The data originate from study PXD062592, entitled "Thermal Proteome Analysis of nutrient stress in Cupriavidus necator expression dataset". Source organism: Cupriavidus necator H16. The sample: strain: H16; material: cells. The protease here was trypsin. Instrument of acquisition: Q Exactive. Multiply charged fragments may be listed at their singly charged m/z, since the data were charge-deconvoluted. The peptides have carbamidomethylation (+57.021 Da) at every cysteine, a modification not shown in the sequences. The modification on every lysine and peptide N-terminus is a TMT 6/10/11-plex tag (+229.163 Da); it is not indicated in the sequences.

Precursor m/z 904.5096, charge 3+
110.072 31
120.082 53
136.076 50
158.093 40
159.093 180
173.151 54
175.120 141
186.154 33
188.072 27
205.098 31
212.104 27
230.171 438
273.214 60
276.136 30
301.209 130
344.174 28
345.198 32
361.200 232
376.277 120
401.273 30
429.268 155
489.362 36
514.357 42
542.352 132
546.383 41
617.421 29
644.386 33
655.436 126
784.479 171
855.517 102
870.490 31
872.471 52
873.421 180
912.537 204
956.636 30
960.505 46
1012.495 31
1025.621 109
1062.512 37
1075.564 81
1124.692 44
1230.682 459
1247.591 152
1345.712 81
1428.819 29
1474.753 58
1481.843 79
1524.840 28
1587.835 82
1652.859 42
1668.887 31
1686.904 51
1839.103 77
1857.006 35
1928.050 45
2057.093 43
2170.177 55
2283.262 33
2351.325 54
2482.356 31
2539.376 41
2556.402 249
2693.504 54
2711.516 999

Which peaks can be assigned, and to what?
- precursor, 2711.516
- y9, 1230.682
- whole tag, 230.171
- y2, 361.200
- b7, 912.537
- W immonium, 159.093
- y8, 873.421
- b5, 784.479
- b2, 429.268
- y1, 175.120
- b3, 542.352
- b1, 301.209
- b4, 655.436
- b8, 1025.621
- b6, 855.517
- y12, 1587.835
- y10, 1345.712
- b12, 1481.843
- b13, 1839.103
- a1, 273.214
- y11, 1474.753
- y18, 2170.177
- b19, 2351.325
- y13, 1686.904
- y16, 1928.050
- b9, 1124.692
- y17, 2057.093
- a3, 514.357
- y1-NH3, 158.093
- y15, 1857.006
- y19, 2283.262
- y13-H2O, 1668.887
- a2, 401.273
- y2-NH3, 344.174
- internal PGG, 212.104

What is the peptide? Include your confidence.
AQLLEAGIVLEDKPGGATEWR
Confidence: 0.99

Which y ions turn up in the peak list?
y1, y2, y8, y9, y10, y11, y12, y13, y15, y16, y17, y18 and y19.

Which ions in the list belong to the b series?
b1, b2, b3, b4, b5, b6, b7, b8, b9, b12, b13 and b19.